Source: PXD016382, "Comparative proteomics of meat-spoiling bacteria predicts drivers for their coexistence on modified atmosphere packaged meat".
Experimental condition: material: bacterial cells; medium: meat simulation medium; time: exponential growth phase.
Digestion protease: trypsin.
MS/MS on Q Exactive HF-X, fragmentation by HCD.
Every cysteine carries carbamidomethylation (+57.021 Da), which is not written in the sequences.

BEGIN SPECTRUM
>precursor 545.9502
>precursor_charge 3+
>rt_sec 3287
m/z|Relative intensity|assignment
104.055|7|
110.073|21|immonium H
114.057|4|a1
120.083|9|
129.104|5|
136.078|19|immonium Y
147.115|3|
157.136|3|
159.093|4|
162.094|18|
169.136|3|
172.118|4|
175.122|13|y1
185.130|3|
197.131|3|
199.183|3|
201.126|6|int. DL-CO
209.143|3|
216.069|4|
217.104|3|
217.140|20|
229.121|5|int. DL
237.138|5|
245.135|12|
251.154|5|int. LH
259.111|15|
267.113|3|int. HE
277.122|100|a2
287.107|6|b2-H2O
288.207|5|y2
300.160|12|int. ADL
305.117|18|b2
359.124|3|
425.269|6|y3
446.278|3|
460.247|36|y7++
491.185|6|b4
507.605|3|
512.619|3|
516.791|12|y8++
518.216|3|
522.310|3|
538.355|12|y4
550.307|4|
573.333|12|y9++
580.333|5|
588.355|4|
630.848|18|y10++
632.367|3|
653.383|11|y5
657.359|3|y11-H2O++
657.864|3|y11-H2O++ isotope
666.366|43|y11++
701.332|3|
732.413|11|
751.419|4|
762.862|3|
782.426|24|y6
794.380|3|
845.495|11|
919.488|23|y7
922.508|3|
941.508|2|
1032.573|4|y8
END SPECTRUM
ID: (+26.02)-DYADLLHEDLHIR
Probability correct: 75%
Precursor neutral mass: 1634.829 Da